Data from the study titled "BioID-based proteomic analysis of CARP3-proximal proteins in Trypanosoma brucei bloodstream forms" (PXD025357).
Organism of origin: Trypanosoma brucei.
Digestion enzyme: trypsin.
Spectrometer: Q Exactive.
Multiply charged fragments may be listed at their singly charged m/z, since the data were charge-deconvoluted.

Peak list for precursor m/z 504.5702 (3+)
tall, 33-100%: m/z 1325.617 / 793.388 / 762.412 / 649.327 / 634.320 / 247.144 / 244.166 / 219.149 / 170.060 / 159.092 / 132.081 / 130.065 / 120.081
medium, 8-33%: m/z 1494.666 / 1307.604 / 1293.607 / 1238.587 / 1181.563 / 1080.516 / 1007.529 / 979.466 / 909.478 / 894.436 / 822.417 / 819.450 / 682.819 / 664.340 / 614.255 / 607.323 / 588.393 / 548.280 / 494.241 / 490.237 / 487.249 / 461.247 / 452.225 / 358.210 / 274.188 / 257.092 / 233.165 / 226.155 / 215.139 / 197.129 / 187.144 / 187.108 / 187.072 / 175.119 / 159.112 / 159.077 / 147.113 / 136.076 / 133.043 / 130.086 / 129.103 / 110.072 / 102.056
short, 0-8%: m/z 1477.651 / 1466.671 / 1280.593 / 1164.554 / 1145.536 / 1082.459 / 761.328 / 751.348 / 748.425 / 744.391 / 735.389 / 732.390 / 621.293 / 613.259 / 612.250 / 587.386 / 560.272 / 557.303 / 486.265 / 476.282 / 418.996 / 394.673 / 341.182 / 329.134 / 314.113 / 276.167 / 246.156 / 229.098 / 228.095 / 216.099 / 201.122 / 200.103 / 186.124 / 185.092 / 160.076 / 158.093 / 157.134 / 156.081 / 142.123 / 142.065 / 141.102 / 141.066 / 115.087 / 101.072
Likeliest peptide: WSGTTC(+57.02)K(+57.02)FENPK
P(correct): 90%
Elemental formula: C66H98N18O21S | Mass error: +0.9 ppm | Matched intensity: 31% | Bond coverage: 10 of 11 | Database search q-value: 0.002
Peaks accounted for:
147.113	y1
244.166	y2
358.210	y3
487.249	y4
634.320	y5
979.466	y7
490.237	y7²⁺
1080.516	y8
1181.563	y9
1238.587	y10
1325.617	y11
129.103	y1-H2O
130.086	y1-NH3
226.155	y2-H2O
341.182	y3-NH3
1307.604	y11-H2O
102.056	immonium E
120.081	immonium F
133.043	immonium C(cam)
159.092	immonium W